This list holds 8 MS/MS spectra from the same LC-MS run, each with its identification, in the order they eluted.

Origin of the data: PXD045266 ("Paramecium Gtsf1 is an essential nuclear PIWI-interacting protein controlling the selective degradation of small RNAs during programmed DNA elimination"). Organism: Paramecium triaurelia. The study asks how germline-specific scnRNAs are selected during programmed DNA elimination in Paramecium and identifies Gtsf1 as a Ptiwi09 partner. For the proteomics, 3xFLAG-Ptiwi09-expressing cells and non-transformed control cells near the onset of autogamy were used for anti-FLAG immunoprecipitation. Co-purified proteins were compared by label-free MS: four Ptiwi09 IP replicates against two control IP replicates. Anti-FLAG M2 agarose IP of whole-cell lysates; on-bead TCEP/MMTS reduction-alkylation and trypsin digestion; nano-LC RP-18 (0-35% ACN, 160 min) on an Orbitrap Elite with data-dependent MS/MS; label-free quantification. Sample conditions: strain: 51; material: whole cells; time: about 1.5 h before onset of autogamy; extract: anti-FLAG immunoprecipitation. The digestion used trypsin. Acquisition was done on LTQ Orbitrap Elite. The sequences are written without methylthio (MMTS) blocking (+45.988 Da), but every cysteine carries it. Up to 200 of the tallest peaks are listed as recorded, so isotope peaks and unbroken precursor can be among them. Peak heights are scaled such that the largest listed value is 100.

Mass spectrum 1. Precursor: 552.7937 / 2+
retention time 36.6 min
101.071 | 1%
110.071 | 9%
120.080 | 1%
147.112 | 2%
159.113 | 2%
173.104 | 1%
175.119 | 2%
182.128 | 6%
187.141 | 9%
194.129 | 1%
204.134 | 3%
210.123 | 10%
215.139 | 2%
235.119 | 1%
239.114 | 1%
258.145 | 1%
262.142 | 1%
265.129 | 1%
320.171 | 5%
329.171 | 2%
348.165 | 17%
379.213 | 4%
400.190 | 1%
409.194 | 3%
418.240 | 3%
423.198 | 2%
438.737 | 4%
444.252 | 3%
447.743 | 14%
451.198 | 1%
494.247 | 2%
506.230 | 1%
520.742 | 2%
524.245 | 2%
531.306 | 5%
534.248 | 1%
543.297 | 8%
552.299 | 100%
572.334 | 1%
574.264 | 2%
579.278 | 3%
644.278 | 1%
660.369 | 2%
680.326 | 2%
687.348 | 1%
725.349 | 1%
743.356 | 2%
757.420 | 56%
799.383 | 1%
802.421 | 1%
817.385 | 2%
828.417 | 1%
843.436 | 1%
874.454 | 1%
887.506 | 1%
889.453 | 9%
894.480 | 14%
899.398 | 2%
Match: (pyro)-QVHPEIGVSR (99%)
Mass error: +0.4 ppm
Share of listed intensity explained: 40%
Precursor neutral mass: 1103.573 Da
Residues whose order the peaks leave open: Q1-V2, G7-V8
Peaks accounted for:
101.071 → immonium Q
110.071 → immonium H
175.119 → y1
235.119 → internal-HP
320.171 → a3
348.165 → b3
379.213 → y7++
418.240 → y4
438.737 → y8-H2O++
447.743 → y8++
574.264 → b5
660.369 → y6
687.348 → b6
757.420 → y7
843.436 → b8
894.480 → y8

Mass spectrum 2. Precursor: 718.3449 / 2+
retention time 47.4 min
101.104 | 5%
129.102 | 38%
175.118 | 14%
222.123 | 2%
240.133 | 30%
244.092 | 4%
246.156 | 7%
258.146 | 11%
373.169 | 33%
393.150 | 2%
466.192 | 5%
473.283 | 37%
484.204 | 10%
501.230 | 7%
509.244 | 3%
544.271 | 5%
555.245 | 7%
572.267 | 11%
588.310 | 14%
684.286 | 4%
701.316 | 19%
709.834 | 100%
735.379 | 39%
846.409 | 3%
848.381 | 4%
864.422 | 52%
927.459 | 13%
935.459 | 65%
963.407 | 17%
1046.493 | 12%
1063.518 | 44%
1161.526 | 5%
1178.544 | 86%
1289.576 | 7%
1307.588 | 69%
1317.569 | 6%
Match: KEDQAEFDNLAR (99%)
Mass error: +0.9 ppm
Share of listed intensity explained: 91%
Precursor neutral mass: 1434.675 Da
Residues whose order the peaks leave open: N9-L10
Peaks accounted for:
175.118 → y1
240.133 → b2-H2O
244.092 → internal-DQ
246.156 → y2
258.146 → b2
373.169 → b3
473.283 → y4
484.204 → b4-NH3
501.230 → b4
544.271 → a5
555.245 → b5-NH3
572.267 → b5
588.310 → y5
684.286 → b6-NH3
701.316 → b6
709.834 → p-NH3++
735.379 → y6
846.409 → y7-H2O
848.381 → b7
864.422 → y7
935.459 → y8
963.407 → b8
1046.493 → y9-NH3
1063.518 → y9
1161.526 → y10-NH3
1178.544 → y10
1289.576 → y11-H2O
1307.588 → y11

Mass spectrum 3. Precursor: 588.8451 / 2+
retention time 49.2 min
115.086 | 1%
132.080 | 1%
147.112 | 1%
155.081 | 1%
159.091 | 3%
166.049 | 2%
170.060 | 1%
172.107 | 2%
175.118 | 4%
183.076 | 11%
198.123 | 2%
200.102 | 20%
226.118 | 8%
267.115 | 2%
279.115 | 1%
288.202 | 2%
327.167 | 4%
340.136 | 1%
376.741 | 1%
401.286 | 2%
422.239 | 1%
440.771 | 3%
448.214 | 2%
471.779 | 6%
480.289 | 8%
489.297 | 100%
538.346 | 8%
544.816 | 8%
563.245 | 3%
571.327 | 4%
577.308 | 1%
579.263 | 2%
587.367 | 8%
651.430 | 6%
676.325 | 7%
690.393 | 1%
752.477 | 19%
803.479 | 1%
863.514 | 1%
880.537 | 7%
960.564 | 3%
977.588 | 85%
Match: AQPQTIHILR (99%)
Mass error: -1.6 ppm
Share of listed intensity explained: 87%
Precursor neutral mass: 1175.676 Da
Residues whose order the peaks leave open: A1-Q2
Peaks accounted for:
172.107 → a2
175.118 → y1
183.076 → b2-NH3
198.123 → internal-QP-CO
200.102 → b2
226.118 → internal-QP
288.202 → y2
327.167 → internal-PQT
376.741 → y6++
401.286 → y3
440.771 → y7++
480.289 → y8-H2O++
489.297 → y8++
538.346 → y4
544.816 → y9-NH3++
577.308 → internal-PQTIH
651.430 → y5
690.393 → internal-PQTIHI
752.477 → y6
863.514 → y7-NH3
880.537 → y7
960.564 → y8-NH3
977.588 → y8

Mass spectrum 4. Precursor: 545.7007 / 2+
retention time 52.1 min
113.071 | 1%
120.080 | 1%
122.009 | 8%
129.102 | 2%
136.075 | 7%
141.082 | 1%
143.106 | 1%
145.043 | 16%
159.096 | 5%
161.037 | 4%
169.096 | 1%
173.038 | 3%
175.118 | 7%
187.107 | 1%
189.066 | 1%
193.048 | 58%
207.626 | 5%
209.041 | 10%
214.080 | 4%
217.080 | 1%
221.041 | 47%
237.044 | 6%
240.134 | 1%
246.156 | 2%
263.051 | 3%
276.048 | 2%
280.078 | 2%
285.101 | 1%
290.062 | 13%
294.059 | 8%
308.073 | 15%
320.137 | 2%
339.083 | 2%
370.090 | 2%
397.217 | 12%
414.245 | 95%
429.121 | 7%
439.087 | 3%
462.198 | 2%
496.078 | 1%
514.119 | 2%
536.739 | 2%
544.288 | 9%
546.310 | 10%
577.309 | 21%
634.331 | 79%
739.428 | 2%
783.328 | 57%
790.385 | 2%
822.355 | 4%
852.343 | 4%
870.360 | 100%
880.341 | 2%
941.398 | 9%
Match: CASCGYPAAR (99%)
Mass error: +0.4 ppm
Share of listed intensity explained: 83%
Precursor neutral mass: 1089.387 Da
Residues whose order the peaks leave open: P7-A8
Peaks accounted for:
122.009 → a1
136.075 → immonium Y
169.096 → internal-PA
175.118 → y1
193.048 → a2
221.041 → b2
240.134 → internal-PAA
246.156 → y2
276.048 → internal-SCG-H2O
280.078 → a3
290.062 → b3-H2O
294.059 → internal-SCG
308.073 → b3
370.090 → internal-CGY
397.217 → y4-NH3
414.245 → y4
462.198 → y9-H2O++
496.078 → b5-H2O
577.309 → y5
634.331 → y6
783.328 → y7
852.343 → y8-H2O
870.360 → y8
941.398 → y9

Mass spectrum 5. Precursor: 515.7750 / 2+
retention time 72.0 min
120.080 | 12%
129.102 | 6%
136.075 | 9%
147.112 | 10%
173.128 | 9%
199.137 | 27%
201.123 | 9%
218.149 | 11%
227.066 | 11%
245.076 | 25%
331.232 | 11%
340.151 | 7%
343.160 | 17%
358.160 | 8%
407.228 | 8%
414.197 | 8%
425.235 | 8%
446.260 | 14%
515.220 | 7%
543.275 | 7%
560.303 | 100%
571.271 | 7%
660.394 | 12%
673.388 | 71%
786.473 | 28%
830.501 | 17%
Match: EDLINDLAK (99%)
Mass error: +1.2 ppm
Share of listed intensity explained: 75%
Precursor neutral mass: 1029.535 Da
Residues whose order the peaks leave open: E1-D2
Peaks accounted for:
129.102 → y1-H2O
147.112 → y1
201.123 → y2-NH3
218.149 → y2
227.066 → b2-H2O
245.076 → b2
331.232 → y3
340.151 → b3-H2O
343.160 → internal-IND
358.160 → b3
414.197 → internal-NDLA
446.260 → y4
543.275 → y5-NH3
560.303 → y5
673.388 → y6
786.473 → y7

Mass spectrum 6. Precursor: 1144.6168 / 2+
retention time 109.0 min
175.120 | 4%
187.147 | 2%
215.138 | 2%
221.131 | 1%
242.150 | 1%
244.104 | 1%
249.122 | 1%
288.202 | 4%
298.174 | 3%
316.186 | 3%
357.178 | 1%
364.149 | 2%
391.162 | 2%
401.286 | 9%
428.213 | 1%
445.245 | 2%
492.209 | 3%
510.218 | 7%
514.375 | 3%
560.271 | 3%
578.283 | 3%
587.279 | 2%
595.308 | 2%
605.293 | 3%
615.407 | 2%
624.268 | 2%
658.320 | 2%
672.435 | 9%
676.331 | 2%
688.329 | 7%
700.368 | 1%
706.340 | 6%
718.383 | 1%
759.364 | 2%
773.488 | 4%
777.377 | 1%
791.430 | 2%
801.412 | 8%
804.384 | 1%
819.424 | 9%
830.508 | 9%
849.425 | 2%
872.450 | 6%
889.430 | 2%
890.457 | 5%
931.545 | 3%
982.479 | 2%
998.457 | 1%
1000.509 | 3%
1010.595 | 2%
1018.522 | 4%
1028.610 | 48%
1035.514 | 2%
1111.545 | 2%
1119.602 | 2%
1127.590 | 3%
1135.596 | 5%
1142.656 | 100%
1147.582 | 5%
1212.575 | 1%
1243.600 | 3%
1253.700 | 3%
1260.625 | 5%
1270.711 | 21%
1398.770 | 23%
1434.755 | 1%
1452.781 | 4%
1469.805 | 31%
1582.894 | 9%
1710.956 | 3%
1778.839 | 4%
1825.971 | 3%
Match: TLTFDQLAQQNPTGTGTILLR (99%)
Mass error: +0.8 ppm
Share of listed intensity explained: 88%
Precursor neutral mass: 2287.219 Da
Residues whose order the peaks leave open: T1-L2
Peaks accounted for:
175.120 → y1
187.147 → a2
215.138 → b2
242.150 → internal-QL
249.122 → internal-TF
288.202 → y2
298.174 → b3-H2O
316.186 → b3
357.178 → internal-DQL
364.149 → internal-TFD
391.162 → internal-FDQ
401.286 → y3
428.213 → internal-DQLA
445.245 → b4-H2O
492.209 → internal-TFDQ
514.375 → y4
560.271 → b5-H2O
578.283 → b5
615.407 → y5
672.435 → y6
688.329 → b6-H2O
706.340 → b6
773.488 → y7
791.430 → a7
801.412 → b7-H2O
819.424 → b7
830.508 → y8
872.450 → b8-H2O
890.457 → b8
931.545 → y9
1000.509 → b9-H2O
1010.595 → y10-H2O
1018.522 → b9
1028.610 → y10
1135.596 → p-H2O++
1142.656 → y11
1243.600 → b11-NH3
1253.700 → y12-NH3
1260.625 → b11
1270.711 → y12
1398.770 → y13
1452.781 → y14-NH3
1469.805 → y14
1582.894 → y15
1710.956 → y16
1825.971 → y17

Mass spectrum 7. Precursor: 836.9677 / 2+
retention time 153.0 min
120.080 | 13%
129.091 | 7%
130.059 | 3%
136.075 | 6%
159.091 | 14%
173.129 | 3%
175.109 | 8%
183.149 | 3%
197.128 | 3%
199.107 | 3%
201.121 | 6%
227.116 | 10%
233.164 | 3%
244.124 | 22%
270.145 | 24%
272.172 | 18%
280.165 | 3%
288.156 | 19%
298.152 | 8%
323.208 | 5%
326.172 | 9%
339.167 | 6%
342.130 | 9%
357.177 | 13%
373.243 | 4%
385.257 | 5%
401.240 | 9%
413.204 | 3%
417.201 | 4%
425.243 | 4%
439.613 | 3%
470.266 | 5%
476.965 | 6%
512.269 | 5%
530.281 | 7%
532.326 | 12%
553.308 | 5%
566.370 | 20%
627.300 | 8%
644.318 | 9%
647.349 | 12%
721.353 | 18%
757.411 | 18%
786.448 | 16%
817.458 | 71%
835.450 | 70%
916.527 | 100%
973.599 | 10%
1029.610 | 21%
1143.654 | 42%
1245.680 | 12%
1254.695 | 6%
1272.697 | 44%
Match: SSLLENIVGLDFLPR (99%)
Mass error: +0.8 ppm
Share of listed intensity explained: 60%
Precursor neutral mass: 1671.921 Da
Residues whose order the peaks leave open: S1-L3, G9-L10, P14-R15
Peaks accounted for:
120.080 → immonium F
270.145 → b3-H2O
272.172 → y2
288.156 → b3
339.167 → internal-LEN-H2O
357.177 → internal-LEN
373.243 → a4
385.257 → y3
401.240 → b4
470.266 → internal-LLEN
512.269 → b5-H2O
530.281 → b5
532.326 → y4
627.300 → b6-NH3
647.349 → y5
757.411 → b7
817.458 → y7
916.527 → y8
1029.610 → y9
1143.654 → y10
1254.695 → y11-H2O
1272.697 → y11

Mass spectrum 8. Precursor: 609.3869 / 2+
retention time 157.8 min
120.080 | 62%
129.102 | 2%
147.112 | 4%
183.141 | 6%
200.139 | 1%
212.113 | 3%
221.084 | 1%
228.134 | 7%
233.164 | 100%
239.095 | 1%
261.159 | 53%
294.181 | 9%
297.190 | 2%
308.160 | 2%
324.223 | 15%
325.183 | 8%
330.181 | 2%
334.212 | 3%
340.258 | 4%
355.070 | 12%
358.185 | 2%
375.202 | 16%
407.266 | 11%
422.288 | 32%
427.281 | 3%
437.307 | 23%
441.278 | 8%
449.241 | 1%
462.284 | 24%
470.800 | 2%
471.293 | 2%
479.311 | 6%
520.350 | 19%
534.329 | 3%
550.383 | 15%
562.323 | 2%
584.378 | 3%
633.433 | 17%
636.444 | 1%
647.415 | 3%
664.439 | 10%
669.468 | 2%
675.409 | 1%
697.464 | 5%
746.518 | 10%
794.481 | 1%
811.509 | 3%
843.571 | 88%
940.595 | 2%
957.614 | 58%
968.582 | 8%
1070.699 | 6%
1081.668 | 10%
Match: FLNPIILLFK (99%)
Mass error: +0.7 ppm
Share of listed intensity explained: 75%
Precursor neutral mass: 1216.759 Da
Residues whose order the peaks leave open: none
Peaks accounted for:
120.080 → immonium F
129.102 → y1-H2O
147.112 → y1
200.139 → internal-LN-CO
228.134 → internal-LN
233.164 → a2
261.159 → b2
294.181 → y2
340.258 → internal-IIL
375.202 → b3
407.266 → y3
422.288 → y7++
470.800 → y8-NH3++
479.311 → y8++
520.350 → y4
633.433 → y5
697.464 → internal-PIILLF
746.518 → y6
794.481 → b7-NH3
811.509 → b7
843.571 → y7
940.595 → y8-NH3
957.614 → y8
1070.699 → y9